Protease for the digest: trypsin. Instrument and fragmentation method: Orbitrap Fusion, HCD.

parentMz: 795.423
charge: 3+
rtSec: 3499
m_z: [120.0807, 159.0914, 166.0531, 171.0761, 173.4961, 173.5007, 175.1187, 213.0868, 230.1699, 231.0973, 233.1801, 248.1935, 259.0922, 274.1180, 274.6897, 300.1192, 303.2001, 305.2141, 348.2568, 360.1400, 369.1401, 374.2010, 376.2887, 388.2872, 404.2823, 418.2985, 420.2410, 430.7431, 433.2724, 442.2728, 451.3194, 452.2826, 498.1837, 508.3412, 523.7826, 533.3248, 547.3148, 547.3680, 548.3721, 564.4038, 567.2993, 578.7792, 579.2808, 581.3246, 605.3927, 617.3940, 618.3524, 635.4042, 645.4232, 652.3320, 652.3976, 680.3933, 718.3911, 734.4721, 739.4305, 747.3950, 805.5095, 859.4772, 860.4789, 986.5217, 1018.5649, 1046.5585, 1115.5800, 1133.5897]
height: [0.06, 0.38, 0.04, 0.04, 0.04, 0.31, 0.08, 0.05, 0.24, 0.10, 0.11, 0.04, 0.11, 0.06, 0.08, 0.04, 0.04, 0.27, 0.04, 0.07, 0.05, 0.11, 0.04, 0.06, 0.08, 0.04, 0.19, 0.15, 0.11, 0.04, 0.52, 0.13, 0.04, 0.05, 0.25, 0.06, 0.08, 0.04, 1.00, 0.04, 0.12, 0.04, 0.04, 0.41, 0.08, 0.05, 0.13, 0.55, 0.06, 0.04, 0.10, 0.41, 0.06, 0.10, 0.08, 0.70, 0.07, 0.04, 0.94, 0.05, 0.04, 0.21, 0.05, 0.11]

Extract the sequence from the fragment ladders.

Precursor: m/z 795.423; charge: 3+; neutral mass: 2383.247 Da.

y series from the C-terminal end, starting value H2O + H+ (19.018):
y1 451.3194: +432.3016 = K(+304.21)
y2 548.3721: +97.0527 = P
y3 635.4042: +87.0321 = S
y4 734.4721: +99.0679 = V
y5 805.5095: +71.0374 = A
MH+ minus the last y ion: 1578.74 = an unread stretch

Reading the b ions from the N-terminus, with a proton (1.007) as the start:
b1 433.2724: +432.2651 = Q with the terminal +304.21
b2 547.3148: +114.0424 = N
b3 618.3524: +71.0376 = A
b4 747.3950: +129.0426 = E
b5 860.4789: +113.0839 = L/I
b6 1046.5585: +186.0796 = W
b7 1133.5897: +87.0312 = S

Joining the ladders at b 1133.5897 and y 805.5095: 446.16 = an unread stretch

Sequence with mass gaps: [TMTpro]-QNAELWS<446.16>AVSPK[TMTpro]. Each L may be isoleucine.

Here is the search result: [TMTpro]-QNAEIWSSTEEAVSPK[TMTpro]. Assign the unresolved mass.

446.16: STEE, 446.165 by calculation
Peptide mass: 2383.252 Da (calculated).

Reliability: 99%
Fragment ions: 451.3194 [y1] | 548.3721 [y2] | 274.6897 [y2^2] | 635.4042 [y3] | 734.4721 [y4] | 805.5095 [y5] | 433.2724 [b1] | 547.3148 [b2] | 618.3524 [b3] | 747.3950 [b4] | 860.4789 [b5] | 1046.5585 [b6] | 1133.5897 [b7] | 617.3940 [y3-18] | 523.7826 [y7-17^2] | 1115.5800 [b7-18] | 1018.5649 [a6] | 213.0868 [int. TE-18] | 231.0973 [int. TE] | 259.0922 [int. EE] | 274.1180 [int. WS] | 360.1400 [int. TEE] | 159.0914 [immonium W] | 305.2141 [cleaved tag]